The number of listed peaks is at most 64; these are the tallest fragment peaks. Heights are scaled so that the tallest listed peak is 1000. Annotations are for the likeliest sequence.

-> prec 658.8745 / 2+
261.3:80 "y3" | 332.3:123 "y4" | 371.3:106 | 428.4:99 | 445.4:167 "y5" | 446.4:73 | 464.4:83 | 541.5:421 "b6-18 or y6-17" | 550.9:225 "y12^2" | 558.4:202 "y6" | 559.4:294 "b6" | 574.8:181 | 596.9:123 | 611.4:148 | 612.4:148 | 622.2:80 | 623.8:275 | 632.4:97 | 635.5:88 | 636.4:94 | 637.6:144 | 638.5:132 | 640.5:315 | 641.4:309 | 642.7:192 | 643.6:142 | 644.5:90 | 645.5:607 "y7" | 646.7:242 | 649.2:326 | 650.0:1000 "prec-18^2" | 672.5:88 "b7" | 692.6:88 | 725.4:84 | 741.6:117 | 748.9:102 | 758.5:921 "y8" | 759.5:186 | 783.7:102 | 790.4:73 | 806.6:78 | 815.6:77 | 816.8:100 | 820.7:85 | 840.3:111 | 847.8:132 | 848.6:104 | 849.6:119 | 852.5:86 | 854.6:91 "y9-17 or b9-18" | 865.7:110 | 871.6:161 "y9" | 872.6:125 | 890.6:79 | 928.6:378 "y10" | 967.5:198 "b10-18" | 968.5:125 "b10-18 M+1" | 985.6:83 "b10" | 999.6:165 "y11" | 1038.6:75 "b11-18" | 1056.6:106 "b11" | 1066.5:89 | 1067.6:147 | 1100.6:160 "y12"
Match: SETAGILSLIAGGK
Confidence: very high
Elemental formula: C57H101N15O20 | Monoisotopic mass: 1315.7347 Da | Mass error: -0.2 ppm | Matched intensity: 50% | Cleavages seen: 10 of 13

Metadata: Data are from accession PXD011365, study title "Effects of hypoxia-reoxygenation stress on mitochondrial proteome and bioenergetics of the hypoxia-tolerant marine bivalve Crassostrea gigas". organism=Magallana gigas. enzyme=trypsin. Fragment masses are of low resolution, good to about 0.5 m/z.